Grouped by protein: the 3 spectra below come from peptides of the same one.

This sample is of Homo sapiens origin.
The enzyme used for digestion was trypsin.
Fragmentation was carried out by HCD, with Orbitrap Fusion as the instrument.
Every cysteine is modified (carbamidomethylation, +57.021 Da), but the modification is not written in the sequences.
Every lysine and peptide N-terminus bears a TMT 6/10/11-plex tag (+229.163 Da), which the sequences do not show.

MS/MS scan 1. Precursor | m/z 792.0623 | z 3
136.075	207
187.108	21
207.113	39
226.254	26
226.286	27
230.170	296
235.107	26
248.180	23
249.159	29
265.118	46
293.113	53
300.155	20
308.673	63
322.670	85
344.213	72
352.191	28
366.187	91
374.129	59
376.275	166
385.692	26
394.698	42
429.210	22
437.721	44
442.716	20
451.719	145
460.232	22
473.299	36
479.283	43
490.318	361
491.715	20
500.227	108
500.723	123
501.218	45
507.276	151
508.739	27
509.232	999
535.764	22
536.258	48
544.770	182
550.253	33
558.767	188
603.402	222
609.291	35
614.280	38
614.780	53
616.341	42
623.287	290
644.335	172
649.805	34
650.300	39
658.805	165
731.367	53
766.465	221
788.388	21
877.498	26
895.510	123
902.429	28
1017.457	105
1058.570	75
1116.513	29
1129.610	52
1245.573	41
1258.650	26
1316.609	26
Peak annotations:
y1: 376.275
y2: 490.318
y3: 603.402
y4: 766.465
y5: 895.510
y6: 1058.570
y7: 1129.610
y8: 1258.650
b1: 344.213
b2: 507.276
b3: 644.335
b3^2+: 322.670
b4: 731.367
b4^2+: 366.187
b5: 788.388
b5^2+: 394.698
b6: 902.429
b6^2+: 451.719
b7: 1017.457
b7^2+: 509.232
b8^2+: 558.767
b9: 1245.573
b9^2+: 623.287
b10: 1316.609
b10^2+: 658.805
y5-H2O: 877.498
b5-H2O^2+: 385.692
b6-H2O^2+: 442.716
b7-H2O^2+: 500.227
b7-NH3^2+: 500.723
b8-NH3^2+: 550.253
b9-H2O^2+: 614.280
b9-NH3^2+: 614.780
b10-H2O^2+: 649.805
b10-NH3^2+: 650.300
a2: 479.283
a3: 616.341
internal-AY-CO: 207.113
internal-AY: 235.107
internal-YE-CO: 265.118
internal-YE: 293.113
internal-VEA: 300.155
internal-SGND: 374.129
imm. Y: 136.075
whole tag: 230.170
Peptide matches:
- NYHSGNDVEAYEYLNK: 0.99

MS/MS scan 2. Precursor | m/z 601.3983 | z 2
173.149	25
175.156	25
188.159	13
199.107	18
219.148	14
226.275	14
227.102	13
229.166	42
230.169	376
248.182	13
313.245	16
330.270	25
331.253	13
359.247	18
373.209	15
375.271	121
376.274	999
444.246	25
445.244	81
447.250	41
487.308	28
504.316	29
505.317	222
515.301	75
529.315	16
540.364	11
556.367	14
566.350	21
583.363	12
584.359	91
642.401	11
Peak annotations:
y1: 376.274
b3: 529.315
b4: 642.401
y1-NH3: 359.247
whole tag: 230.169
Peptide matches:
- GLEILAK: 0.85

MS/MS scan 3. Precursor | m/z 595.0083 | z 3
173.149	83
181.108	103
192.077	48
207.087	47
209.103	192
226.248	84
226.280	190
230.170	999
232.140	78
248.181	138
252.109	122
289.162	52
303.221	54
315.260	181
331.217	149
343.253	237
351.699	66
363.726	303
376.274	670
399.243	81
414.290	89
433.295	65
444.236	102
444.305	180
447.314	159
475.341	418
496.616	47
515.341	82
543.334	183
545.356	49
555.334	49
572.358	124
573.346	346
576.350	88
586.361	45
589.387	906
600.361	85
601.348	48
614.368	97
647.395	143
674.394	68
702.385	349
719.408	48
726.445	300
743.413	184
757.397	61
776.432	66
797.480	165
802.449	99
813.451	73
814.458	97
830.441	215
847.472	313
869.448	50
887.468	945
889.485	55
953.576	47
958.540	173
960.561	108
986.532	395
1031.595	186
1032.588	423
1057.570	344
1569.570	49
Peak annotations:
y1: 376.274
y2: 475.341
y3: 589.387
y4: 726.445
y4^2+: 363.726
y5: 797.480
y5^2+: 399.243
y7: 953.576
b1: 331.217
b2: 444.305
b3: 573.346
b4: 702.385
b5: 830.441
b6: 887.468
b7: 986.532
b8: 1057.570
y3-NH3: 572.358
b3-H2O: 555.334
b6-H2O: 869.448
a1: 303.221
a3: 545.356
a4: 674.394
a5: 802.449
a7: 958.540
internal-AH-CO: 181.108
internal-AH: 209.103
internal-HN: 252.109
whole tag: 230.170
Peptide matches:
- TLEEQGVAHNVK: 0.99

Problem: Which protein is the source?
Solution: NEDD8 ultimate buster 1 (NUB1, Q9Y5A7).

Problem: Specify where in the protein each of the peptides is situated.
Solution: TLEEQGVAHNVK (141-152), GLEILAK (192-198), NYHSGNDVEAYEYLNK (350-365).

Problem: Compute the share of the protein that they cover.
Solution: Coverage: 35 of 615 residues, 6%.